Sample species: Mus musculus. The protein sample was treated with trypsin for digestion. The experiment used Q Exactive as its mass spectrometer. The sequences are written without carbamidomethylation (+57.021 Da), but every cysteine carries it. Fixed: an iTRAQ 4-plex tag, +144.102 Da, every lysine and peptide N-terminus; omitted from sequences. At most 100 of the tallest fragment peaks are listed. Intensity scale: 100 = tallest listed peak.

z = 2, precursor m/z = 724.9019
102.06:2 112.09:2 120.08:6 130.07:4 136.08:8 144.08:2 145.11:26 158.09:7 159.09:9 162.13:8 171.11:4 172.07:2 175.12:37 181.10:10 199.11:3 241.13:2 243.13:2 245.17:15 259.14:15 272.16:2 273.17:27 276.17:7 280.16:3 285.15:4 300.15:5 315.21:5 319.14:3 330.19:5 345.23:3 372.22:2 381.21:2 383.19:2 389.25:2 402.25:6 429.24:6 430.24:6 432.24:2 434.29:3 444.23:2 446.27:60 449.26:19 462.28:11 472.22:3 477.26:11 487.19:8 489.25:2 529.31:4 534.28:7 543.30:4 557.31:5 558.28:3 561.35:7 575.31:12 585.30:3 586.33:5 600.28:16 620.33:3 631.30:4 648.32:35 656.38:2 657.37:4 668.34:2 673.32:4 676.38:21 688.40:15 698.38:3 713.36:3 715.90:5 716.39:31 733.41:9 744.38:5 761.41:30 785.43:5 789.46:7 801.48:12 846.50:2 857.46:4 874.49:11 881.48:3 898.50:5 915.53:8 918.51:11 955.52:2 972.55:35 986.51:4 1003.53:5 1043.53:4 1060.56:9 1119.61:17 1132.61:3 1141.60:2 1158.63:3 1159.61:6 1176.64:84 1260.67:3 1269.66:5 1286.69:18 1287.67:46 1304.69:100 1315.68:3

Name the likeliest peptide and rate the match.
1) QGFGNLLEGLTR (0.99)

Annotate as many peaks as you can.
102.06 -> imm. E, 112.09 -> imm. R-NH3, 120.08 -> imm. F, 144.08 -> internal-GN-CO, 145.11 -> whole tag, 158.09 -> y1-NH3, 171.11 -> internal-GL, 172.07 -> internal-GN, 175.12 -> y1, 243.13 -> internal-LE, 245.17 -> a1, 259.14 -> y2-NH3, 272.16 -> internal-GLT, 273.17 -> b1, 276.17 -> y2, 285.15 -> internal-GNL, 300.15 -> internal-LEG, 319.14 -> internal-FGN, 330.19 -> b2, 372.22 -> y3-NH3, 389.25 -> y3, 429.24 -> y4-NH3, 446.27 -> y4, 449.26 -> a3, 477.26 -> b3, 534.28 -> b4, 557.31 -> y5-H2O, 558.28 -> y5-NH3, 575.31 -> y5, 620.33 -> a5, 631.30 -> b5-NH3, 648.32 -> b5, 688.40 -> y6, 715.90 -> prec-H2O²⁺, 716.39 -> prec-NH3²⁺, 733.41 -> a6, 744.38 -> b6-NH3, 761.41 -> b6, 801.48 -> y7, 846.50 -> a7, 857.46 -> b7-NH3, 874.49 -> b7, 898.50 -> y8-NH3, 915.53 -> y8, 955.52 -> y9-NH3, 972.55 -> y9, 986.51 -> b8-NH3, 1003.53 -> b8, 1043.53 -> b9-NH3, 1060.56 -> b9, 1119.61 -> y10, 1158.63 -> y11-H2O, 1159.61 -> y11-NH3, 1176.64 -> y11

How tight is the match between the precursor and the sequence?
A theoretical m/z of 724.9025 puts the error at -0.9 ppm.

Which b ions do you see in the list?
b1, b2, b3, b4, b5, b6, b7, b8 and b9.

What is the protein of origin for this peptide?
Sperm surface protein Sp17 (Spa17, Q62252), residues 14 to 25.

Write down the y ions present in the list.
y1, y2, y3, y4, y5, y6, y7, y8, y9, y10 and y11.